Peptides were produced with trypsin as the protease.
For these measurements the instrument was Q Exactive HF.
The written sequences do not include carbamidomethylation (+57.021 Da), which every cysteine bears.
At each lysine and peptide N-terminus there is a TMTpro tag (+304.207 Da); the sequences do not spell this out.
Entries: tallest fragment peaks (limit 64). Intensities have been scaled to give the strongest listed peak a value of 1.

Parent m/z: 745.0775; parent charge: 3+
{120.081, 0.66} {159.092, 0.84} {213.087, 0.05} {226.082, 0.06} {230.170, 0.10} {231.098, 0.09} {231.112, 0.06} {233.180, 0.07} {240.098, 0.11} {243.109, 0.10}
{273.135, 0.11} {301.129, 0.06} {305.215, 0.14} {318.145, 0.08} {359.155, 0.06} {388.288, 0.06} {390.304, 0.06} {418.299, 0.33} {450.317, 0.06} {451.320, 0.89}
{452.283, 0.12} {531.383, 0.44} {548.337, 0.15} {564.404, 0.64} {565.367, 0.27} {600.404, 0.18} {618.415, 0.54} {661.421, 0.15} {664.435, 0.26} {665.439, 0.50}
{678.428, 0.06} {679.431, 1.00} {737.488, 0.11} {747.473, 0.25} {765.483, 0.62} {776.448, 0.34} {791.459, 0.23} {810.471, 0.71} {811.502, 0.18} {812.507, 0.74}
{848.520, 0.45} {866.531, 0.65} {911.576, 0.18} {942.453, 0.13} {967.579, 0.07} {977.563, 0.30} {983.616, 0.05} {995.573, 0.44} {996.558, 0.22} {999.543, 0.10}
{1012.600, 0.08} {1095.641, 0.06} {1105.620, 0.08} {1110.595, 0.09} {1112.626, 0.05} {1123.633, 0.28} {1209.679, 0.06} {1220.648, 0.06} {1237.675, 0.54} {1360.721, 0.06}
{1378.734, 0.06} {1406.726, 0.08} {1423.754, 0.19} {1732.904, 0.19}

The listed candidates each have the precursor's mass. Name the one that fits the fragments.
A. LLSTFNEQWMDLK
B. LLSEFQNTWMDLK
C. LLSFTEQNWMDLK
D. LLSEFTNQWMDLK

C = LLSFTEQNWMDLK. Number of matched b and y ions: 11 for A, 10 for B, 15 for C and 11 for D.

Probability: 0.99
Explained peaks: y1 (451.320) | y2 (564.404) | y3 (679.431) | y4 (810.471) | y5 (996.558) | y6 (1110.595) | b1 (418.299) | b2 (531.383) | b3 (618.415) | b4 (765.483) | b5 (866.531) | b6 (995.573) | b7 (1123.633) | b8 (1237.675) | b9 (1423.754) | y3-H2O (661.421) | b3-H2O (600.404) | b4-H2O (747.473) | b5-H2O (848.520) | b6-H2O (977.563) | b7-H2O (1105.620) | b8-NH3 (1220.648) | b9-NH3 (1406.726) | a1 (390.304) | a4 (737.488) | a6 (967.579) | a7 (1095.641) | a8 (1209.679) | internal TE-H2O (213.087) | internal TE (231.098) | internal QN (243.109) | internal NW-CO (273.135) | internal NW (301.129) | internal TEQ (359.155) | immonium F (120.081) | immonium W (159.092) | tag ion (305.215)